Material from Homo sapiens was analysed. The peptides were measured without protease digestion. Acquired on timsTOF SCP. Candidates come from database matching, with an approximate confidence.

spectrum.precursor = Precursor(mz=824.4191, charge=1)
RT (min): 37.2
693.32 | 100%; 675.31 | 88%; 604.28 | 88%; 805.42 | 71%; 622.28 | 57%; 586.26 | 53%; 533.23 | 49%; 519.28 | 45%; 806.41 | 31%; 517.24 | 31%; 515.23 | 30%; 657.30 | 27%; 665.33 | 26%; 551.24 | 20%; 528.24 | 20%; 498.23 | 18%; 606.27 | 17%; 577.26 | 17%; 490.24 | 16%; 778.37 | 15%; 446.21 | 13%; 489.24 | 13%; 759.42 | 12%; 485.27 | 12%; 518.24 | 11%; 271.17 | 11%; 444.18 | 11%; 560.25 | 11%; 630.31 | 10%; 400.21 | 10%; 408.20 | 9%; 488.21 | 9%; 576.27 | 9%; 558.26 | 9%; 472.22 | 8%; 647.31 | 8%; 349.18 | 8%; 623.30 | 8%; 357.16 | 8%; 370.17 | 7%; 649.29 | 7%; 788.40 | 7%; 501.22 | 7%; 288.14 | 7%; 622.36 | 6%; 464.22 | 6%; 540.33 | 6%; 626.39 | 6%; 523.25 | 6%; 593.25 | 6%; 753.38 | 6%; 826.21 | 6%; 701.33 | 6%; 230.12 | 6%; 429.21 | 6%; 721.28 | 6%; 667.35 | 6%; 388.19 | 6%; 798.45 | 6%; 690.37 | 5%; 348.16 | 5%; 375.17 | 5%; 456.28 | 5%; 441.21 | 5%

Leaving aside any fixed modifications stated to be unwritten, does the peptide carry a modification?
No, there is none to report.

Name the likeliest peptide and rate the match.
ASFTGSAAI, probability 99%

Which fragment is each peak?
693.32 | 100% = b(8); 675.31 | 88% = b(8)-18; 604.28 | 88% = b(7)-18; 805.42 | 71% = unknown; 622.28 | 57% = b(7); 586.26 | 53% = unknown; 533.23 | 49% = b(6)-18; 519.28 | 45% = y(6); 806.41 | 31% = precursor-18; 517.24 | 31% = unknown; 515.23 | 30% = unknown; 657.30 | 27% = unknown; 665.33 | 26% = a(8); 551.24 | 20% = b(6); 528.24 | 20% = unknown; 498.23 | 18% = unknown; 606.27 | 17% = unknown; 577.26 | 17% = unknown; 490.24 | 16% = unknown; 778.37 | 15% = unknown; 446.21 | 13% = b(5)-18; 489.24 | 13% = unknown; 759.42 | 12% = unknown; 485.27 | 12% = unknown; 518.24 | 11% = unknown; 271.17 | 11% = unknown; 444.18 | 11% = unknown; 560.25 | 11% = unknown; 630.31 | 10% = unknown; 400.21 | 10% = y(5)-18; 408.20 | 9% = unknown; 488.21 | 9% = unknown; 576.27 | 9% = unknown; 558.26 | 9% = unknown; 472.22 | 8% = unknown; 647.31 | 8% = unknown; 349.18 | 8% = unknown; 623.30 | 8% = b(7) isotope; 357.16 | 8% = unknown; 370.17 | 7% = unknown; 649.29 | 7% = unknown; 788.40 | 7% = unknown; 501.22 | 7% = unknown; 288.14 | 7% = unknown; 622.36 | 6% = unknown; 464.22 | 6% = b(5); 540.33 | 6% = unknown; 626.39 | 6% = unknown; 523.25 | 6% = a(6); 593.25 | 6% = unknown; 753.38 | 6% = y(8); 826.21 | 6% = unknown; 701.33 | 6% = unknown; 230.12 | 6% = unknown; 429.21 | 6% = unknown; 721.28 | 6% = unknown; 667.35 | 6% = unknown; 388.19 | 6% = unknown; 798.45 | 6% = unknown; 690.37 | 5% = unknown; 348.16 | 5% = unknown; 375.17 | 5% = unknown; 456.28 | 5% = unknown; 441.21 | 5% = unknown